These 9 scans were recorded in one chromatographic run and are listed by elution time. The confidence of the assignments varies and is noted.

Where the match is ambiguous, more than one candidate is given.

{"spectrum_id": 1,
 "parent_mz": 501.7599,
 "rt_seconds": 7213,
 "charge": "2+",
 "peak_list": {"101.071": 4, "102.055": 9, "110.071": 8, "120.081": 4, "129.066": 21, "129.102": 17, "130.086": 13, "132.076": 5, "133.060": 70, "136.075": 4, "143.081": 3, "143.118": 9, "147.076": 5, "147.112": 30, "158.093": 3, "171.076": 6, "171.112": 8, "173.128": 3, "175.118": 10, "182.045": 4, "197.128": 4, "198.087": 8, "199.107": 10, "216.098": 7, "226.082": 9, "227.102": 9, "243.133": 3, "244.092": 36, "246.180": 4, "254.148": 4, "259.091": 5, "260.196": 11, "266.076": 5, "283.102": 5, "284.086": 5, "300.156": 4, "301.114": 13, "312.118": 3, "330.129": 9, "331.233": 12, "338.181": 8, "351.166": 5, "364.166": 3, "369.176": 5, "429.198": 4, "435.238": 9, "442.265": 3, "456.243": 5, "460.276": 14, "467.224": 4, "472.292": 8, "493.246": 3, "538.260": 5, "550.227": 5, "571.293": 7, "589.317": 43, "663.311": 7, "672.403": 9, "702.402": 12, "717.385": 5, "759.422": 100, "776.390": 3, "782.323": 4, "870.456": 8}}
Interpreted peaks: y1 147.112, y2 260.196, y3 331.233, y4 460.276, y5 589.317, y6 702.402, y7 759.422, b2 244.092, b3 301.114, y1-H2O 129.102, y1-NH3 130.086, y4-H2O 442.265, y8-NH3 870.456, y8-H2O++ 435.238, b2-H2O 226.082, b3-H2O 283.102, b3-NH3 284.086, a2 216.098, p-NH3++ 493.246, GI-CO internal 143.118, GI internal 171.112, IE internal 243.133, EE internal 259.091, GIE internal 300.156, EEA-H2O internal 312.118, EEA internal 330.129, GIEE internal 429.198, immonium Q 101.071, immonium E 102.055
Ranking: {"N(deam)QGIEEALK": "more likely than not", "NQ(deam)GIEEALK": "less likely"}
Localization is not certain.
Source protein: Vinculin (VCL, P18206) | Measured neutral mass: 1001.505 Da

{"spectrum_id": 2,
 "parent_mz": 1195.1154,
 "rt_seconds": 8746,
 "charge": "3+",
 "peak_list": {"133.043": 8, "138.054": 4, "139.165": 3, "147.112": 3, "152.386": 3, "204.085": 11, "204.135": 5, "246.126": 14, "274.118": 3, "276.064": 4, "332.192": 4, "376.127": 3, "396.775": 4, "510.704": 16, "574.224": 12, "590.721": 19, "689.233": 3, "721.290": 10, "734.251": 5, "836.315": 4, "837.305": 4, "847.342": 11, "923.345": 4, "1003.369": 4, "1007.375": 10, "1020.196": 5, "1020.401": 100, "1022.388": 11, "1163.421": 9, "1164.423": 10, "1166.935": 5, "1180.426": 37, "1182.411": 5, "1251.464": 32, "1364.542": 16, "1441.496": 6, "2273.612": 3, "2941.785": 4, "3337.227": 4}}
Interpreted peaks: y1 147.112, y2 204.135, y3 332.192, y6 721.290, y7 836.315, y8 923.345, y9 1020.401, y9++ 510.704, y10 1180.426, y10++ 590.721, y11 1251.464, y12 1364.542, b2 274.118, b5 574.224, b6 734.251, b7 847.342, b8 1007.375, b12 1441.496, y9-NH3 1003.369, y10-NH3 1163.421, a1 133.043, a2 246.126, C(cam)D internal 276.064, C(cam)SQ internal 376.127, y10-NH3 iso1 1164.423
Ranking: {"C(cam)IDGQC(cam)IC(cam)DDGFTGEDC(cam)SQLAC(cam)PSDC(cam)NDQGK as its M+1 isotope": "highly likely"}
Source protein: Tenascin (TNC, P24821) | Measured neutral mass: 3582.324 Da (M+1 peak)

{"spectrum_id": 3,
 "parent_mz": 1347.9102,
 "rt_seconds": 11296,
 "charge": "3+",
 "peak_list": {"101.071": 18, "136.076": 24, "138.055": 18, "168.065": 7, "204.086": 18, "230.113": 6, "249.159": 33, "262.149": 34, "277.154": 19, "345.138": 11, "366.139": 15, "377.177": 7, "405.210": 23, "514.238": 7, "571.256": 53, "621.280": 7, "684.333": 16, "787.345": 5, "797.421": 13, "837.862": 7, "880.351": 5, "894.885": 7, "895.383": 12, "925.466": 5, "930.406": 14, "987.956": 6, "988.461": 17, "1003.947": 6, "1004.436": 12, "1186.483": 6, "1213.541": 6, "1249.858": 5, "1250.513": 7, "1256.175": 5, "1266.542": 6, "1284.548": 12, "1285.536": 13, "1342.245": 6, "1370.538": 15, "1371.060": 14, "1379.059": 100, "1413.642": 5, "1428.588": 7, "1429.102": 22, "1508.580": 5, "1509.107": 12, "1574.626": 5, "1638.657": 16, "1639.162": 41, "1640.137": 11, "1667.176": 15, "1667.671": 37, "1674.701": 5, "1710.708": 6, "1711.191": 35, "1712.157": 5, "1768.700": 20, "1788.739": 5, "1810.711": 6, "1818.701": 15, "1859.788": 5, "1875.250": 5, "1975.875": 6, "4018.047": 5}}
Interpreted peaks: y2 262.149, y3 377.177, y4 514.238, y5 571.256, y6 684.333, y7 797.421, y8 925.466, y12 1413.642, y13++ 787.345, y14 1674.701, y14++ 837.862, y15 1788.739, y15++ 894.885, y16 1859.788, y16++ 930.406, y17++ 1003.947, y21++ 1250.513, y23++ 1379.059, y24++ 1428.588, y27++ 1638.657, y28++ 1667.176, y29++ 1710.708, y31++ 1818.701, b2 277.154, b3 405.210, b5 621.280, b11 1284.548, y23-NH3++ 1370.538, b11-H2O 1266.542, a2 249.159, QT internal 230.113, QTD internal 345.138, immonium Q 101.071, immonium Y 136.076, y15++ iso1 895.383, y24++ iso1 1429.102, y27++ iso1 1639.162, y28++ iso1 1667.671
Ranking: {"YIQTDSGPYC(cam)VPC(cam)YDNTFANTC(cam)AEC(cam)QQLIGHDSR as its M+1 isotope": "more likely than not", "YIQTDSGPYC(cam)VPC(cam)YDN(deam)TFANTC(cam)AEC(cam)QQLIGHDSR": "less likely"}
Either deamidation, or the instrument picked a heavier isotope.
Source protein: Four and a half LIM domains protein 3 (FHL3, Q13643) | Measured neutral mass: 4040.709 Da (M+1 peak)

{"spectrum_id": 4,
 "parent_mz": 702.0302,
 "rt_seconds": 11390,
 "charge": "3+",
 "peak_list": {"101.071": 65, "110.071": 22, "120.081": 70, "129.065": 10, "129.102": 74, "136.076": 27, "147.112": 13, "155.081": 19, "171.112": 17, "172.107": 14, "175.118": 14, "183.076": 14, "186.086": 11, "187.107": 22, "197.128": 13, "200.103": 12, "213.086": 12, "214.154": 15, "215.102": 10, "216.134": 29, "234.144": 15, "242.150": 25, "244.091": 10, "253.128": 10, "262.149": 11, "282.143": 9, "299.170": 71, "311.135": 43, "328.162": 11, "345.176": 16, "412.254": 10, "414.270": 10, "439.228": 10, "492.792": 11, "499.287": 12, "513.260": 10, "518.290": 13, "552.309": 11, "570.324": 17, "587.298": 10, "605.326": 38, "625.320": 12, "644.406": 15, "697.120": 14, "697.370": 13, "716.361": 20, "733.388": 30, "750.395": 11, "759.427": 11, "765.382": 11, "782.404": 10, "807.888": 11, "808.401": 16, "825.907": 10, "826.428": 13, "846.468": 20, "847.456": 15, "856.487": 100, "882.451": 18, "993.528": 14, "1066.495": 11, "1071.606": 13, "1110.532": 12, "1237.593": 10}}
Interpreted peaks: y1 147.112, y2 234.144, y5 518.290, y6 605.326, y7 733.388, y8 846.468, y9 993.528, y11 1237.593, b2 186.086, b3 299.170, b10 1110.532, y1-H2O 129.102, y2-H2O 216.134, y3-NH3 345.176, y7-NH3 716.361, b3-NH3 282.143, a1 101.071, immonium F 120.081
Ranking: {"QGLPTLQQDEFLQSGVQSK as its M+1 isotope": "highly likely"}
Source protein: Aftiphilin (AFTPH, Q6ULP2) | Measured neutral mass: 2103.069 Da (M+1 peak)

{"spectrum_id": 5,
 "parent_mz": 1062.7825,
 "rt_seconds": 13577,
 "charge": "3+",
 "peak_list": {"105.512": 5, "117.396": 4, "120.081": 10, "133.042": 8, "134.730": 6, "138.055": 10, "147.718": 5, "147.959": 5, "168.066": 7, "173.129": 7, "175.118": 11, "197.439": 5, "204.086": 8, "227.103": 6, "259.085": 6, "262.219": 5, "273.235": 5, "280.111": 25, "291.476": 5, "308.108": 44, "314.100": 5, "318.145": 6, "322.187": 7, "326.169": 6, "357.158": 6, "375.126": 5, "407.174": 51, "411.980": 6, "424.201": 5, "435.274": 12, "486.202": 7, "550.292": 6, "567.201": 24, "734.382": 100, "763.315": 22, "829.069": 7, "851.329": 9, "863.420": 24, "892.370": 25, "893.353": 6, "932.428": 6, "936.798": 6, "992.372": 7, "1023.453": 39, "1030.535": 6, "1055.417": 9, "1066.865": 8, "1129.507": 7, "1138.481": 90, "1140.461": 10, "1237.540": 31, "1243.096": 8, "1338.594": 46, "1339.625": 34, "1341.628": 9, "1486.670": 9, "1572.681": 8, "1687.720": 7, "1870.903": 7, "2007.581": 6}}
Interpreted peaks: y1 175.118, y2 322.187, y3 435.274, y4 550.292, y6 734.382, y7 863.420, y8 1023.453, y9 1138.481, y10 1237.540, y11 1338.594, y13 1572.681, b2 308.108, b3 407.174, b4 567.201, b6 763.315, b7 892.370, b8 1055.417, a1 133.042, a2 280.111, EP internal 227.103, PVE internal 326.169, VC(cam)P internal 357.158, C(cam)PVE internal 486.202, immonium F 120.081
Ranking: {"C(cam)FVC(cam)PVEYNNDTNSFTVDC(cam)EPSDLFR as its M+1 isotope": "more likely than not", "C(cam)FVC(cam)PVEYNNDTN(deam)SFTVDC(cam)EPSDLFR": "less likely"}
Either deamidation, or the instrument picked a heavier isotope.
Source protein: Phosphatidate cytidylyltransferase 2 (CDS2, O95674) | Measured neutral mass: 3185.326 Da (M+1 peak)

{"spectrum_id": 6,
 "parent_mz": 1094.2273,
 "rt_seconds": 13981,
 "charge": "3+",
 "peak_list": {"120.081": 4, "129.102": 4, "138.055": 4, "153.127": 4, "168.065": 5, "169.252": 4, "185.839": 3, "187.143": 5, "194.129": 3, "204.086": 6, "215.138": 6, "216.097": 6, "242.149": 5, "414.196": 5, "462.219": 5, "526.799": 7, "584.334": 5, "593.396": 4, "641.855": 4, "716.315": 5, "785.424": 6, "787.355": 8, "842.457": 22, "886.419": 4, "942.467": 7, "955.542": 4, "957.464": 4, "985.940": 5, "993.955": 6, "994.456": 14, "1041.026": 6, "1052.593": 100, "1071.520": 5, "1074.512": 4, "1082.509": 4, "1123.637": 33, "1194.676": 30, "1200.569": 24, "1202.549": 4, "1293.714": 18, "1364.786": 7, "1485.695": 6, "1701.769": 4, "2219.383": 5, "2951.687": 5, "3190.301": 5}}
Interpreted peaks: y4 462.219, y8 842.457, y9 955.542, y10 1052.593, y10++ 526.799, y11 1123.637, y12 1194.676, y14 1364.786, b2 215.138, b5 584.334, b9 1071.520, b10 1200.569, b13 1485.695, y1-H2O 129.102, a2 187.143, QS internal 216.097, LQ internal 242.149, PSTQ internal 414.196
Ranking: {"TLLQQTQEEEPSTQSSQAVAAPLGPLLDEAK as its M+1 isotope": "highly likely"}
Source protein: tRNA endonuclease ANKZF1 (ANKZF1, Q9H8Y5) | Measured neutral mass: 3279.660 Da (M+1 peak)

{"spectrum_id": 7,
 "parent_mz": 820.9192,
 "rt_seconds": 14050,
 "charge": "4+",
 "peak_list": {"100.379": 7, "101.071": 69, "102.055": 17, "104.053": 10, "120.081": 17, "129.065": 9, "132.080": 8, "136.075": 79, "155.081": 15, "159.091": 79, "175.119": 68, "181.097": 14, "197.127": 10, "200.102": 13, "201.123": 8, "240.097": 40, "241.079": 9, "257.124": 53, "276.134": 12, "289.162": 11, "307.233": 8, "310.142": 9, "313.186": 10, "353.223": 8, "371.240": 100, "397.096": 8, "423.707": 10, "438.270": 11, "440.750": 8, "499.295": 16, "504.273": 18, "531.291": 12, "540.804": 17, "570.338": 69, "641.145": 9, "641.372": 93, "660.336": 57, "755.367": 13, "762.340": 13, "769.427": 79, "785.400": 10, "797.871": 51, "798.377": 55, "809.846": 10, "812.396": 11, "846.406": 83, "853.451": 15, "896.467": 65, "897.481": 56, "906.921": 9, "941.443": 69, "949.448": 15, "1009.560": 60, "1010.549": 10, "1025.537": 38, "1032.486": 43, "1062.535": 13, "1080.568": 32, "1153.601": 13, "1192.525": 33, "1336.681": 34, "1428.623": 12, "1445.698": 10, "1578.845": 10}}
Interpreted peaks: y1 175.119, y3 371.240, y4 499.295, y5 570.338, y6 641.372, y7 769.427, y8 897.481, y9 1025.537, y10 1153.601, y12 1445.698, b2 155.081, b5 438.270, b9 896.467, b10 1009.560, b11 1080.568, b13 1336.681, y15-H2O++ 906.921, PV internal 197.127, AQ internal 200.102, QQ internal 257.124, LAQ internal 313.186, immonium Q 101.071, immonium E 102.055, immonium Y 136.075
Ranking: {"GPLGLTDLELAQQLQQEEYQQQQAAQPVR as its M+1 isotope": "more likely than not"}
Measured neutral mass: 3279.648 Da (M+1 peak)
Probable second peptide in the scan: MPTPQSLGEPTEC(cam)WWEEINR/3 at m/z 820.71, with y2 289.162, b7 755.367, b8 812.396, y6 846.406, y7 1032.486

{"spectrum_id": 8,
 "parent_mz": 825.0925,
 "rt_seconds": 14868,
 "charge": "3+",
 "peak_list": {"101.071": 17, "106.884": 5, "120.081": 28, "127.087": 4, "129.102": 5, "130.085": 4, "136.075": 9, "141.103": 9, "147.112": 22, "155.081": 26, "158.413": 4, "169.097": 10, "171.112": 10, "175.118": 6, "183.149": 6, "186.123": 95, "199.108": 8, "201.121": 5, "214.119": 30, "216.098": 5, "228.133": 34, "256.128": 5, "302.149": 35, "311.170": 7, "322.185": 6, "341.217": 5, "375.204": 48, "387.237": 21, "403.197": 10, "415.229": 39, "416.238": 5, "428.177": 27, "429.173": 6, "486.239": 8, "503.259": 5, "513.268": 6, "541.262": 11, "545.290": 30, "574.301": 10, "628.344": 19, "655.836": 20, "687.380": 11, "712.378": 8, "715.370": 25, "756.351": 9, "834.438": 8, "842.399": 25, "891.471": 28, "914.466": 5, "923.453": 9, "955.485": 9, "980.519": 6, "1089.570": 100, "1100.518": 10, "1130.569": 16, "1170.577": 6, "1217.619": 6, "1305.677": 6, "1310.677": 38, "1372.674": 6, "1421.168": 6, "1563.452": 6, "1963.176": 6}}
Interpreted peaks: y1 147.112, y3 375.204, y4 503.259, y5 574.301, y6 687.380, y7 834.438, y8 891.471, y10 1089.570, y10++ 545.290, y11 1217.619, b2 214.119, b3 311.170, b6 628.344, y1-H2O 129.102, y1-NH3 130.085, y4-NH3 486.239, b9-NH3 923.453, a2 186.123, PG-CO internal 127.087, PG internal 155.081, PT-CO internal 171.112, PT internal 199.108, LS internal 201.121, TN internal 216.098, PTG internal 256.128, PGF internal 302.149, PTGF internal 403.197, PGFL internal 415.229, PTND internal 428.177, PTNDL internal 541.262, immonium Q 101.071, immonium F 120.081
Ranking: {"NVPGFLPTNDLSQPTGFLAQPMK as its M+1 isotope": "highly likely"}
Source protein: CCR4-NOT transcription complex subunit 1 (CNOT1, A5YKK6) | Measured neutral mass: 2472.256 Da (M+1 peak)

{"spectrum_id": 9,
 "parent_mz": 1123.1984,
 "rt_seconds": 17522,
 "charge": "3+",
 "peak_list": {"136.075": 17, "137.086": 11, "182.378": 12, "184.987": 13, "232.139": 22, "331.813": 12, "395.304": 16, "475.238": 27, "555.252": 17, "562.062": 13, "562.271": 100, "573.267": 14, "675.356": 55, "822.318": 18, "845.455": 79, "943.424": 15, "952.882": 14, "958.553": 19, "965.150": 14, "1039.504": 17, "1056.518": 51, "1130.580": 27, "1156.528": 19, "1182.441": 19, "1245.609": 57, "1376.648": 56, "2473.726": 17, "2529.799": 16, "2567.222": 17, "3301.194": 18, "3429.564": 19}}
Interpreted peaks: y2 232.139, y4 475.238, y5 562.271, y6 675.356, y8 845.455, y9 958.553, y11 1130.580, y12 1245.609, y13 1376.648, b6 573.267, b9 943.424, b10 1056.518, b6-H2O 555.252, immonium Y 136.075
Ranking: {"MGPTVSPIC(cam)LPGTSSDYNLMDGDLGLISGWGR as its M+1 isotope": "more likely than not", "MGPTVSPIC(cam)LPGTSSDYN(deam)LMDGDLGLISGWGR": "less likely"}
Either deamidation, or the instrument picked a heavier isotope.
Source protein: Complement C1s subcomponent (C1S, P09871) | Measured neutral mass: 3366.573 Da (M+1 peak)

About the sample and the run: The sample was obtained from Homo sapiens. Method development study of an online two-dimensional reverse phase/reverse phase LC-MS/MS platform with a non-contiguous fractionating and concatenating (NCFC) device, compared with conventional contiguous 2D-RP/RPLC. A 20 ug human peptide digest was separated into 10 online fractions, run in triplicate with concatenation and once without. Recorded for this sample: fraction: 06. For digestion, trypsin was used. Note that fragmentation was by HCD.